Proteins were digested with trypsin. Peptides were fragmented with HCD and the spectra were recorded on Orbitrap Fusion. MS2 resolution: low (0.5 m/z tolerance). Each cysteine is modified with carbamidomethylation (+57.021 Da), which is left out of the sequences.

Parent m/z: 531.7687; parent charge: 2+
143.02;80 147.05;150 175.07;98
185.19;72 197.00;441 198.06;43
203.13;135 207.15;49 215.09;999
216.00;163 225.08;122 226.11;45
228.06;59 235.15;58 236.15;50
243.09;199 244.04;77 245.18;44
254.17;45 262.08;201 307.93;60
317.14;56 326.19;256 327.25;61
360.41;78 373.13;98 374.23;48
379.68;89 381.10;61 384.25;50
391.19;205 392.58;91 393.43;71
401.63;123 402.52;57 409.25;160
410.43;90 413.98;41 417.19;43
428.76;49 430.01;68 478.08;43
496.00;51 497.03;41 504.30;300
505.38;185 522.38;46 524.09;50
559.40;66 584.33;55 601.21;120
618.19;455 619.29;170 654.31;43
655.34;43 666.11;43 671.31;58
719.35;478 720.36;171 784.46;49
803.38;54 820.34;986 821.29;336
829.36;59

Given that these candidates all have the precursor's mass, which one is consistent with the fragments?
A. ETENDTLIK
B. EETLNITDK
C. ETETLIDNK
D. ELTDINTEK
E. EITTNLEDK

Selected: E, EITTNLEDK.

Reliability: very strong, 99%
Labelled peaks:
ion	m/z
a2	215.09
y7	820.34
y6	719.35
y5	618.19
y7 M+1	821.29
y4	504.30
b3-H2O	326.19
y3	391.19
y2	262.08
b2	243.09
y6 M+1	720.36
y5 M+1	619.29
y1	147.05
b2-H2O	225.08
y5-NH3	601.21
y3-H2O	373.13
y7-NH3	803.38
b6-NH3	655.34
b6-H2O	654.31
a4	417.19